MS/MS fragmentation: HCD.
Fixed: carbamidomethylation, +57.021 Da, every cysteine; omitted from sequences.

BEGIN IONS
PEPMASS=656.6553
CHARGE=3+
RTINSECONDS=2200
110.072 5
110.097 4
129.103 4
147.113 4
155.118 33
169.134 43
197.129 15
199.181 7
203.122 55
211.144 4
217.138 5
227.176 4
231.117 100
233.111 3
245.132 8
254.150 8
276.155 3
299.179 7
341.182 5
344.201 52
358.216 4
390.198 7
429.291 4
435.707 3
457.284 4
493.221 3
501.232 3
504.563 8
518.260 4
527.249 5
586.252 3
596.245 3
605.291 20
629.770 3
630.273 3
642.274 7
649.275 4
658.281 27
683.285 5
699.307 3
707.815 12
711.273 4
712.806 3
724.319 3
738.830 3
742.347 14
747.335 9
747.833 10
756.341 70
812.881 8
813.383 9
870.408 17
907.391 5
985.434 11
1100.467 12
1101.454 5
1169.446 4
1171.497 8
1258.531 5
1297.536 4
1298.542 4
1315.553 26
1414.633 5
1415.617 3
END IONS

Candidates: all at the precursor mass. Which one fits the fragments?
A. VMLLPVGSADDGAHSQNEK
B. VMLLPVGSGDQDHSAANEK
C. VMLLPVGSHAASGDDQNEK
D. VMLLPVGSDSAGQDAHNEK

A, sequence VMLLPVGSADDGAHSQNEK. Match counts for b and y ions: 25 for A, 16 for B, 17 for C and 17 for D.

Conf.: 99%
Peak identities: 110.072 [imm(H)], 129.103 [y1-H2O+], 147.113 [y1+], 169.134 [internal PV-CO], 197.129 [internal PV], 199.181 [internal LL-CO], 203.122 [a2+], 211.144 [internal LP], 217.138 [internal ML-CO], 227.176 [internal LL], 231.117 [b2+], 245.132 [internal ML], 254.150 [internal PVG], 276.155 [y2+], 341.182 [internal PVGS], 344.201 [b3+], 358.216 [internal MLL], 390.198 [y3+], 429.291 [a4+], 435.707 [y8++], 457.284 [b4+], 493.221 [y9++], 501.232 [y4-NH3+], 518.260 [y4+], 527.249 [internal PVGSAD], 586.252 [y11++], 605.291 [y5+], 629.770 [y12++], 630.273 [y12++ 13C], 649.275 [y13-H2O++], 658.281 [y13++], 699.307 [y14-NH3++], 707.815 [y14++], 742.347 [y6+], 747.335 [y15-H2O++], 747.833 [y15-NH3++], 756.341 [y15++], 812.881 [y16++], 813.383 [y7+], 870.408 [y8+], 985.434 [y9+], 1100.467 [y10+], 1171.497 [y11+], 1258.531 [y12+], 1297.536 [y13-H2O+], 1298.542 [y13-H2O+ 13C], 1315.553 [y13+], 1414.633 [y14+]